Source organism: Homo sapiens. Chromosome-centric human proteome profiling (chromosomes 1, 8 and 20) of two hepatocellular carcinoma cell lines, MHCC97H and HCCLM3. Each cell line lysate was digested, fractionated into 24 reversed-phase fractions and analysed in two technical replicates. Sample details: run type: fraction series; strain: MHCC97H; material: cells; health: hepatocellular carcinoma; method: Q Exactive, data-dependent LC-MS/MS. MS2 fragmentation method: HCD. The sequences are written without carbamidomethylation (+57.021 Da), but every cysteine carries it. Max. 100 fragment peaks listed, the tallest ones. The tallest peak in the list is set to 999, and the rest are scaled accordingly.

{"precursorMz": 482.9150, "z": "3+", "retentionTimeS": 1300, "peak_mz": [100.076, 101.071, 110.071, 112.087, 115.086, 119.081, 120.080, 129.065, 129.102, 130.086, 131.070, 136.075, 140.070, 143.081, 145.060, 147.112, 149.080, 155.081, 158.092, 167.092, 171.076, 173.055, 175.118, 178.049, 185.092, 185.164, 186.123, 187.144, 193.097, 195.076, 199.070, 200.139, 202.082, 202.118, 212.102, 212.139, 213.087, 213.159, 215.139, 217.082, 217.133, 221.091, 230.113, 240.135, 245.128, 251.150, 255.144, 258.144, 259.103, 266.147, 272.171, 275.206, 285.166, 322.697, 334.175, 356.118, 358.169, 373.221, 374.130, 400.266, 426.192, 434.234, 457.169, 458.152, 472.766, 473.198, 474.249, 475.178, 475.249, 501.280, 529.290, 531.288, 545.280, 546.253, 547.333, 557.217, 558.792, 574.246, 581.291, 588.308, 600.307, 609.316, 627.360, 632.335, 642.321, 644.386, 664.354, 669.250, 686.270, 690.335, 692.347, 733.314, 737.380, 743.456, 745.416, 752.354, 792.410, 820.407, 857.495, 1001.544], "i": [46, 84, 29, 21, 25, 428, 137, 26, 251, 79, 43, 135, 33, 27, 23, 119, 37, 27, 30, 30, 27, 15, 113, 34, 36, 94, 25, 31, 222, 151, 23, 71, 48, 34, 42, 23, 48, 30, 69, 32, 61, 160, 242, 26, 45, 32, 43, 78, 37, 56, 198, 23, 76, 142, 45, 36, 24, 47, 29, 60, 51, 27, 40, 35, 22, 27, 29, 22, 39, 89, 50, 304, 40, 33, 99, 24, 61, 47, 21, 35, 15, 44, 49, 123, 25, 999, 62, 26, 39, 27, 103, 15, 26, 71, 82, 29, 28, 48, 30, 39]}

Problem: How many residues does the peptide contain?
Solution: It has 13 residues.

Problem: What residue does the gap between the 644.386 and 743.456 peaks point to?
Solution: Subtraction gives 99.070, which matches the residue mass of valine (V) (99.068).

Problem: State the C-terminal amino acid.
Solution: Residue: arginine (R).

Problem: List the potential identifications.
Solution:
1. TQTN(deam)GSNVPFKPR (confident)

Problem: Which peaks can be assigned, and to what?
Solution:
- 644.386: y(5)
- 230.113: b(2)
- 272.171: y(2)
- 322.697: y(5)²⁺
- 120.080: immonium F
- 175.118: y(1)
- 547.333: y(4)
- 501.280: y(9)²⁺
- 101.071: immonium Q
- 743.456: y(6)
- 558.792: y(10)²⁺
- 400.266: y(3)
- 627.360: y(5)-NH3
- 213.087: b(2)-NH3
- 373.221: internal PFK
- 609.316: y(11)²⁺
- 255.144: y(2)-NH3
- 212.102: b(2)-H2O
- 686.270: b(7)-H2O
- 1001.544: y(9)
- 259.103: internal GSN
- 202.118: a(2)
- 857.495: y(7)
- 158.092: y(1)-NH3
- 374.130: internal N(deam)GSN
- 358.169: internal GSNV
- 472.766: y(8)²⁺
- 112.087: immonium R-NH3
- 600.307: y(11)-H2O²⁺

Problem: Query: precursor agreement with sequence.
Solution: Against the calculated m/z of 482.9160, the error is -2.2 ppm.

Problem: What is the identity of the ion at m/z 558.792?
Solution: The signal at m/z 558.792 corresponds to y(10)²⁺, namely the last 10 residues (NGSNVPFKPR), charge 2+.

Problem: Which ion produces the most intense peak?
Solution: The peak at m/z 644.386 is y(5): the last 5 residues (PFKPR), charge 1+.

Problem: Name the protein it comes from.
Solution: General transcription factor II-I (GTF2I, P78347), residues 705 to 717.